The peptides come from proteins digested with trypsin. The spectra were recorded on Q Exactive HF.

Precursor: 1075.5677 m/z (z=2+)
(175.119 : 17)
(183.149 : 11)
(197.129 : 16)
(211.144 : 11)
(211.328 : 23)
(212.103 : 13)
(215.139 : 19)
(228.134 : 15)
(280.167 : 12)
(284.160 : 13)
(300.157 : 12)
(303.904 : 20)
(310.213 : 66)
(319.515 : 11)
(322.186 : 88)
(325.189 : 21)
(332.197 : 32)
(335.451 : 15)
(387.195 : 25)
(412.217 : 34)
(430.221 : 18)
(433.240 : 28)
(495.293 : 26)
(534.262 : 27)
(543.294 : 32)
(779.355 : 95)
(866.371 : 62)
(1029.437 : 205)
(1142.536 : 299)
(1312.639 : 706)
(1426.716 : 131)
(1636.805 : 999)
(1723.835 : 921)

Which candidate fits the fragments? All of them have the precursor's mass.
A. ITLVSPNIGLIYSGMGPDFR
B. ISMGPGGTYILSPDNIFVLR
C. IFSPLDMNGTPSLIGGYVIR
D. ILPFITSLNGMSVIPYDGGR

Option A. Ion matches (b and y): 11 for A, 1 for B, 1 for C and 1 for D.

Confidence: 99%
Fragment assignments:
| m/z | ion |
|---|---|
| 175.12 | y1+ |
| 197.13 | b2-H2O+ |
| 212.10 | internal PN |
| 215.14 | b2+ |
| 228.13 | internal NI |
| 284.16 | internal VSP |
| 310.21 | b3-H2O+ |
| 322.19 | y2+ |
| 412.22 | internal SPNI |
| 495.29 | internal PNIGL |
| 534.26 | y4+ |
| 779.36 | y7+ |
| 866.37 | y8+ |
| 1029.44 | y9+ |
| 1142.54 | y10+ |
| 1312.64 | y12+ |
| 1636.81 | y15+ |
| 1723.84 | y16+ |